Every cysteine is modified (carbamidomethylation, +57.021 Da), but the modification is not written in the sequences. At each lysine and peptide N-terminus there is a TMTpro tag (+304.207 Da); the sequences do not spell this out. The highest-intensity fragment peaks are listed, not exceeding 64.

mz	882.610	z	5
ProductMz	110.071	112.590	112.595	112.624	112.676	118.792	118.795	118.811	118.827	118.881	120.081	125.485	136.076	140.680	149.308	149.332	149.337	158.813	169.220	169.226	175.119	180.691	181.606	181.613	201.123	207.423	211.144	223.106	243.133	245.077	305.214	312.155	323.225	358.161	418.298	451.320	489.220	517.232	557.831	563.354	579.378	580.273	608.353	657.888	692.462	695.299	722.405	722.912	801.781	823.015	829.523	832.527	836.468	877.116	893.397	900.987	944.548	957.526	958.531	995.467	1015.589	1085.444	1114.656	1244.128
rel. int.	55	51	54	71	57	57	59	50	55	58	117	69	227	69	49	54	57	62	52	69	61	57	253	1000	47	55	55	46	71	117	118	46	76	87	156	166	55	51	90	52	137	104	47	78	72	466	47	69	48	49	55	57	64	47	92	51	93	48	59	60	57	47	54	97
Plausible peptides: {"DCDPTTGETDDEGYEDEYVLEDLEVTVADHIQK": 0.99}
PTMs: only the fixed ones | Theoretical neutral mass: 4408.0197 Da | Matched intensity: 38% | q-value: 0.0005 | Organism: Homo sapiens | Residues the ladder does not order: D1-C2, P4-T5, T6-V19, D22-L23
Marked peaks: 451.320 y(1), 579.378 y(2), 692.462 y(3), 829.523 y(4), 944.548 y(5), 1015.589 y(6), 1114.656 y(7), 557.831 y(7)^2+, 608.353 y(8)^2+, 657.888 y(9)^2+, 722.405 y(10)^2+, 836.468 y(12)^2+, 900.987 y(13)^2+, 957.526 y(14)^2+, 580.273 b(2), 695.299 b(3), 893.397 b(5), 358.161 internal-LED, 110.071 immonium H, 136.076 immonium Y, 305.214 intact tag, 722.912 y(10)^2+ 13C

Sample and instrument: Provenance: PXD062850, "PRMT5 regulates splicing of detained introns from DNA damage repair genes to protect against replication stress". The sample material stems from Homo sapiens. The protease here was trypsin. Instrument and fragmentation method: Orbitrap Eclipse, HCD.